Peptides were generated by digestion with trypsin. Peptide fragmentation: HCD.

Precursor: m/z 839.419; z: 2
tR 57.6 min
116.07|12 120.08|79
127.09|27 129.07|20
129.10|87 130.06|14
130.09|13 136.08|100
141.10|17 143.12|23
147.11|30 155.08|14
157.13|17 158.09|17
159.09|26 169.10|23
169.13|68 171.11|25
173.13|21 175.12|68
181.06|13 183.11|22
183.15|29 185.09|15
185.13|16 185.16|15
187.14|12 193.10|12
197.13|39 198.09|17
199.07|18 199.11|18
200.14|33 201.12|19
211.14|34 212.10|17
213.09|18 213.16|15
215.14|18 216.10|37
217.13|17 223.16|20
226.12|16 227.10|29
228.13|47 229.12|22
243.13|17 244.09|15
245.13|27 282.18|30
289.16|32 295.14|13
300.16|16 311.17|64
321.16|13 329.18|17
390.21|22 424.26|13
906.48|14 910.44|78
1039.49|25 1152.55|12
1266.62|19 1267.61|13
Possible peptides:
1) GSAPVNLEPFFESAGR | 0.85
2) something else | 0.15
Share of listed intensity explained: 27%; Bond coverage: 7 of 15; Order not shown by the fragments: G1-A3, P4-V5, P9-E12, S13-G15
Peak identities:
120.08: imm. F
158.09: y1-NH3
175.12: y1
198.09: b3-H2O
216.10: b3
295.14: b4-H2O
311.17: internal PVN
390.21: y4
424.26: internal PVNL
910.44: y8
1039.49: y9
1152.55: y10
1266.62: y11